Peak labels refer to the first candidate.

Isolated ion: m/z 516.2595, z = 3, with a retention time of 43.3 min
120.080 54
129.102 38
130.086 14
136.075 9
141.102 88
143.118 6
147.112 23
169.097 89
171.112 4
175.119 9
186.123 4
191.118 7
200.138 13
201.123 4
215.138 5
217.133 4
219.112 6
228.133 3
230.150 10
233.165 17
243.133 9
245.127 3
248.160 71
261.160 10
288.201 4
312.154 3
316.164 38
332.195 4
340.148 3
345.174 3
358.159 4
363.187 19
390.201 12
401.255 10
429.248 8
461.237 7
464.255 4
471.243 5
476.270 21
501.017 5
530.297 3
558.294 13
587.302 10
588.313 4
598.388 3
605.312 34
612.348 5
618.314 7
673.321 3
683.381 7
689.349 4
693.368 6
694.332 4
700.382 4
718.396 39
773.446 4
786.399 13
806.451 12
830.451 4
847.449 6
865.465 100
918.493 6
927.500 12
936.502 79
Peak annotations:
m/z 147.11: y1
m/z 612.35: y6
m/z 683.38: y7
m/z 830.45: y8
m/z 927.50: y9
m/z 464.26: y9++
m/z 130.09: y1-NH3
m/z 129.10: a2
m/z 120.08: Imm-F
Putative IDs:
* VGDGGSFPFAGALHSK (90%)
PTMs: none; Elemental formula: C70H103N19O21; Calculated mass: 1545.7576 Da; Mass error: -0.6 ppm; Matched intensity: 16%; Bonds covered: 5 of 15; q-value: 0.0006; From protein: Probable pectin methylesterase CGR2 (CGR2, Q9M2Y6); Location: 12-27; Neutral mass: 1545.757 Da; Residues whose order the peaks leave open: V1-F7, G11-S15

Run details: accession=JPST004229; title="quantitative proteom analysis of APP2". The sample was taken from Arabidopsis thaliana. Digestion protease: trypsin. Spectra from Orbitrap Exploris 480, fragmentation method HCD.